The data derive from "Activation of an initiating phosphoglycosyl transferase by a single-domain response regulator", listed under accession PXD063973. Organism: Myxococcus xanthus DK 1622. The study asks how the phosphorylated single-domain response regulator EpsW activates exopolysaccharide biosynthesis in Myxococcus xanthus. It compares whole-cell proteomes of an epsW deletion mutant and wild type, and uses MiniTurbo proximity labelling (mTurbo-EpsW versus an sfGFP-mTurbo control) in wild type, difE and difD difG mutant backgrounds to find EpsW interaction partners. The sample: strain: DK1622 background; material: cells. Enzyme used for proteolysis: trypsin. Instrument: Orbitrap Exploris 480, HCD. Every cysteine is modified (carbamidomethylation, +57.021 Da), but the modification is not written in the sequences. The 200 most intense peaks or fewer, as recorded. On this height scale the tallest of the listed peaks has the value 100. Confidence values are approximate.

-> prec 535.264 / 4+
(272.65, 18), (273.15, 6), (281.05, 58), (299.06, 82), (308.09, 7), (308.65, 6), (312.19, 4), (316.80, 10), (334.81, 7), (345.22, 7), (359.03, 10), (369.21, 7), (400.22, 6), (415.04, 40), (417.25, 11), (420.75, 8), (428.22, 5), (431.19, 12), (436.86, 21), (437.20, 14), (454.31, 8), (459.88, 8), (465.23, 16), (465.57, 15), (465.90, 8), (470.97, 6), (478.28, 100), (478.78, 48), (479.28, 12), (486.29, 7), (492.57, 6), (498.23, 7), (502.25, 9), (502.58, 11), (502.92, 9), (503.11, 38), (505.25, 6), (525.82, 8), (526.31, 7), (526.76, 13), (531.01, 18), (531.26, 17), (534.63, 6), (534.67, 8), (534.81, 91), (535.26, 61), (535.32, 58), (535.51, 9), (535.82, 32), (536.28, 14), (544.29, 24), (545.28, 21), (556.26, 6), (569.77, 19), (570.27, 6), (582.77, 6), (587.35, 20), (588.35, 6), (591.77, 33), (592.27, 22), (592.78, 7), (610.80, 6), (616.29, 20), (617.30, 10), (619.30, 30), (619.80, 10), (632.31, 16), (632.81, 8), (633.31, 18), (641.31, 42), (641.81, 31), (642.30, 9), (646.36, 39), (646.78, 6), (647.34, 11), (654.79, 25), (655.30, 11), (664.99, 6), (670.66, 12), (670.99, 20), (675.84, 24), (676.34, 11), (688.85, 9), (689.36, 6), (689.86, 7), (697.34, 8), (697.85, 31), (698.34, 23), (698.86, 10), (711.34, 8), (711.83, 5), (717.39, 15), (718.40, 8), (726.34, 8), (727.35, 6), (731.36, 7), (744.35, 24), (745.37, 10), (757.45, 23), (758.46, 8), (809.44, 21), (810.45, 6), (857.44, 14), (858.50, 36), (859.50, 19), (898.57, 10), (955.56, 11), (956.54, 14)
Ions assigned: 417.25 y3, 717.39 y6, 556.26 y9(2+), 591.77 y10(2+), 641.31 y11(2+), 697.85 y12(2+), 616.29 b6, 308.65 b6(2+), 744.35 b7, 857.44 b8, 654.79 b12(2+), 711.34 b13(2+), 400.22 y3-NH3, 582.77 y10-H2O(2+), 632.31 y11-H2O(2+), 688.85 y12-H2O(2+), 726.34 b7-H2O, 531.01 precursor-NH3(4+), 535.26 precursor(4+), 428.22 internal DAQL, 531.26 precursor-NH3(4+) iso1, 535.51 precursor(4+) iso1, 592.27 y10(2+) iso1, 617.30 b6 iso1, 632.81 y11-H2O(2+) iso1, 641.81 y11(2+) iso1, 655.30 b12(2+) iso1, 711.83 b13(2+) iso1, 718.40 y6 iso1, 727.35 b7-H2O iso1
Call: KAETDAQLVAENIATQLER + a calcium ion in place of two protons (+37.947 Da) (site open)
Posterior probability: 90%
From protein: Small ribosomal subunit protein uS3 (rpsC, Q1D769)
Residues: 107-125
Observed mass: 2137.027 Da